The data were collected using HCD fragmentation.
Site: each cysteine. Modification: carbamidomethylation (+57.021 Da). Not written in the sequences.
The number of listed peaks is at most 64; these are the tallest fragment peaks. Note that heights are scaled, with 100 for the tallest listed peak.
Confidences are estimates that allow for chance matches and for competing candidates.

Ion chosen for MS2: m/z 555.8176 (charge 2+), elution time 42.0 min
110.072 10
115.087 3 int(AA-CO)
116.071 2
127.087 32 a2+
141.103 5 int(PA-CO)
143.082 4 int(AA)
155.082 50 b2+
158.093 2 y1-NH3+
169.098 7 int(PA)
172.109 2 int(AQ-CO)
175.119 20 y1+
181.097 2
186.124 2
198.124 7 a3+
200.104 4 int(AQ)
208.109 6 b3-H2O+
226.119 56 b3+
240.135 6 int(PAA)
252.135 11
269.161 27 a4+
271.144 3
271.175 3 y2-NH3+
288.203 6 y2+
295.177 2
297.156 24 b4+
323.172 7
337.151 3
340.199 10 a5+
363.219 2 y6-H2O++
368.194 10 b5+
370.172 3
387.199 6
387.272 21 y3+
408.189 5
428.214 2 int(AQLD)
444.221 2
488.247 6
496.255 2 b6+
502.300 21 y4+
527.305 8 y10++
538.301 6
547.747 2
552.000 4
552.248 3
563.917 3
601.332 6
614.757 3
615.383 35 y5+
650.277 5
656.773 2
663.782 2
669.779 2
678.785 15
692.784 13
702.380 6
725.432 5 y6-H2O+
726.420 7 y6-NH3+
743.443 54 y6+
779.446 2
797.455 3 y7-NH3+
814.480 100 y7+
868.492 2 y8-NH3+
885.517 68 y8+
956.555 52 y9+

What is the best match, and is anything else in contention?
1. GPAAAQLDVLR, secure, 99%

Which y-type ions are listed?
y1, y2, y3, y4, y5, y6, y7, y8, y9 and y10.

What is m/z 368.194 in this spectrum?
Peak at m/z 368.194, assigned b5+: the first 5 residues (GPAAA), charge 1+.